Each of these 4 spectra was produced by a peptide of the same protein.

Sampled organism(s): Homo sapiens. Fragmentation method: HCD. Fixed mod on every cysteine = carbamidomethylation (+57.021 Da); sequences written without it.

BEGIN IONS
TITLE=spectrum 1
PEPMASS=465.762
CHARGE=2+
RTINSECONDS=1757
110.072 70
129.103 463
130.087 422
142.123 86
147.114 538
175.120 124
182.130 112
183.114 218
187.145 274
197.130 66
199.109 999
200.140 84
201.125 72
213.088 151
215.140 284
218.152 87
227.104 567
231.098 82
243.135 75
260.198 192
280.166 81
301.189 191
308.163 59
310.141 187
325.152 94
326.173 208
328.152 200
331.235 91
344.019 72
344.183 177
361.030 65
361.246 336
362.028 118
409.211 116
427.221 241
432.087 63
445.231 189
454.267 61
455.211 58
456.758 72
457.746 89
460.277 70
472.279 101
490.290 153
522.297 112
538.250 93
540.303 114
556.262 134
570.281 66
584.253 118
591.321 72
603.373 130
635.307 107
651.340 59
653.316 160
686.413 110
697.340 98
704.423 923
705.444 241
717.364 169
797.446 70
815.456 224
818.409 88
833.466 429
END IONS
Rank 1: PETLETIK (99%)
Explained peaks: 129.10 -> y1-H2O | 130.09 -> y1-NH3 | 147.11 -> y1 | 187.15 -> int(TL-CO) | 197.13 -> int(TL-H2O) | 199.11 -> a2 | 213.09 -> int(ET-H2O) | 215.14 -> int(TL) | 227.10 -> b2 | 231.10 -> int(ET) | 243.14 -> int(LE) | 260.20 -> y2 | 310.14 -> b3-H2O | 326.17 -> int(ETL-H2O) | 328.15 -> b3 | 344.18 -> int(ETL) | 361.25 -> y3 | 445.23 -> int(TLET) | 456.76 -> precursor-H2O++ | 472.28 -> y4-H2O | 490.29 -> y4 | 570.28 -> b5 | 603.37 -> y5 | 653.32 -> b6-H2O | 686.41 -> y6-H2O | 704.42 -> y6 | 815.46 -> y7-H2O | 833.47 -> y7

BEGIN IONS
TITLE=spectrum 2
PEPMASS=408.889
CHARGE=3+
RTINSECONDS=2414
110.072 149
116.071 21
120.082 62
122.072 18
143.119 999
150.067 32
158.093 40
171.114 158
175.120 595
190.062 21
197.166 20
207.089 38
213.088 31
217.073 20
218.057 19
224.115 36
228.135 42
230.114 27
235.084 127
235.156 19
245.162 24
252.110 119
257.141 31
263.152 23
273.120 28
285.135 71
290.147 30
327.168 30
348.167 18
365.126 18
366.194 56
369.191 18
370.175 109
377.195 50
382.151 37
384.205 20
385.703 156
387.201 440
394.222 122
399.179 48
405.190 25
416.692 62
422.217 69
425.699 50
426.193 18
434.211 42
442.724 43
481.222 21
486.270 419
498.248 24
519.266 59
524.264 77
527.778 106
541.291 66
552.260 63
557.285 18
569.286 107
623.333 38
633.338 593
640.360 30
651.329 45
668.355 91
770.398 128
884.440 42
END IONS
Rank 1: GLGLNHFVPDR (99%)
Explained peaks: 110.07 -> immonium H | 120.08 -> immonium F | 143.12 -> a2 | 158.09 -> y1-NH3 | 171.11 -> b2 | 175.12 -> y1 | 213.09 -> int(PD) | 224.12 -> int(NH-CO) | 228.14 -> b3 | 252.11 -> int(NH) | 257.14 -> int(HF-CO) | 273.12 -> y2-NH3 | 285.14 -> int(HF) | 290.15 -> y2 | 369.19 -> y3-H2O | 370.18 -> y3-NH3 | 384.21 -> int(HFV) | 385.70 -> y6++ | 387.20 -> y3 | 399.18 -> int(NHF) | 422.22 -> int(GLNH) | 434.21 -> y7-NH3++ | 442.72 -> y7++ | 486.27 -> y4 | 498.25 -> int(NHFV) | 519.27 -> y9-NH3++ | 527.78 -> y9++ | 633.34 -> y5 | 770.40 -> y6 | 884.44 -> y7

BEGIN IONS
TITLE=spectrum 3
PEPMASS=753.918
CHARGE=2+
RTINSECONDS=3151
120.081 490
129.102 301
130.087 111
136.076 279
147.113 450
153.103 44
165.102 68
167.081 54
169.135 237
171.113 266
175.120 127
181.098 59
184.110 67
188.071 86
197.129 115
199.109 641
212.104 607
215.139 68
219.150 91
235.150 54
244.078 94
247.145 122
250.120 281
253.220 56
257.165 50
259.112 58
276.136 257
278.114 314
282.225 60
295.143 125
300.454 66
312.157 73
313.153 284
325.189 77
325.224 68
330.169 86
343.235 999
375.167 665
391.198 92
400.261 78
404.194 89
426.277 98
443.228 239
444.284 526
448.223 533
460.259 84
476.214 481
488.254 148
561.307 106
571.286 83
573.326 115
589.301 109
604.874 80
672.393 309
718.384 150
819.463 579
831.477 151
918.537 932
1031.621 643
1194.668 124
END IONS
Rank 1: TPNYIVFVETPVK (99%)
Explained peaks: 120.08 -> immonium F | 129.10 -> y1-H2O | 130.09 -> y1-NH3 | 136.08 -> immonium Y | 147.11 -> y1 | 169.14 -> int(PV-CO) | 171.11 -> a2 | 181.10 -> b2-H2O | 184.11 -> int(PN-CO) | 197.13 -> int(PV) | 199.11 -> b2 | 212.10 -> int(PN) | 219.15 -> int(VF-CO) | 247.15 -> int(VF) | 250.12 -> int(NY-CO) | 278.11 -> int(NY) | 295.14 -> b3-H2O | 312.16 -> int(VET-H2O) | 313.15 -> b3 | 325.22 -> y3-H2O | 330.17 -> int(VET) | 343.24 -> y3 | 375.17 -> int(PNY) | 391.20 -> int(NYI) | 426.28 -> y4-H2O | 444.28 -> y4 | 448.22 -> a4 | 476.21 -> b4 | 488.25 -> int(PNYI) | 561.31 -> a5 | 571.29 -> b5-H2O | 573.33 -> y5 | 589.30 -> b5 | 672.39 -> y6 | 819.46 -> y7 | 918.54 -> y8 | 1031.62 -> y9 | 1194.67 -> y10

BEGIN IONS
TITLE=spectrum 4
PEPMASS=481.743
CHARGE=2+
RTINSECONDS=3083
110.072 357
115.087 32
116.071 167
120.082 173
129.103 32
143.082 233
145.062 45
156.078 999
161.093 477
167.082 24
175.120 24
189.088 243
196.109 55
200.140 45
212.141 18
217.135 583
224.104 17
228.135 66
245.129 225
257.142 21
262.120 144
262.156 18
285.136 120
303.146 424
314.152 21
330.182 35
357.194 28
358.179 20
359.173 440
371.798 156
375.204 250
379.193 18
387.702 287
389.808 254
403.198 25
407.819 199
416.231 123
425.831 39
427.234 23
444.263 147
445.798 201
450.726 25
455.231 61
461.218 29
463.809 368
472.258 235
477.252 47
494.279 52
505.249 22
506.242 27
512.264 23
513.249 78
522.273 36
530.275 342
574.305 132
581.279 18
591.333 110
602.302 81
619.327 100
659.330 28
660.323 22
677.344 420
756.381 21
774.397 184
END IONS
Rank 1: TSPFNLFH (99%)
Explained peaks: 110.07 -> immonium H | 120.08 -> immonium F | 156.08 -> y1 | 161.09 -> a2 | 189.09 -> b2 | 200.14 -> int(NL-CO) | 217.14 -> int(PF-CO) | 228.14 -> int(NL) | 245.13 -> int(PF) | 262.12 -> int(FN) | 285.14 -> y2-H2O | 303.15 -> y2 | 359.17 -> int(PFN) | 375.20 -> int(FNL) | 379.19 -> y6-NH3++ | 387.70 -> y6++ | 416.23 -> y3 | 472.26 -> int(PFNL) | 512.26 -> y4-H2O | 513.25 -> y4-NH3 | 522.27 -> int(FNLF) | 530.28 -> y4 | 619.33 -> int(PFNLF) | 677.34 -> y5 | 774.40 -> y6

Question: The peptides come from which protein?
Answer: Retinoid isomerohydrolase (RPE65, Q16518).

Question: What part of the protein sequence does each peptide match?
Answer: PETLETIK (157-164), TPNYIVFVETPVK (246-258), TSPFNLFH (306-313), GLGLNHFVPDR (436-446).

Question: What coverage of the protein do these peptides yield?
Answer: Sequence coverage: 40/533 residues, 8%.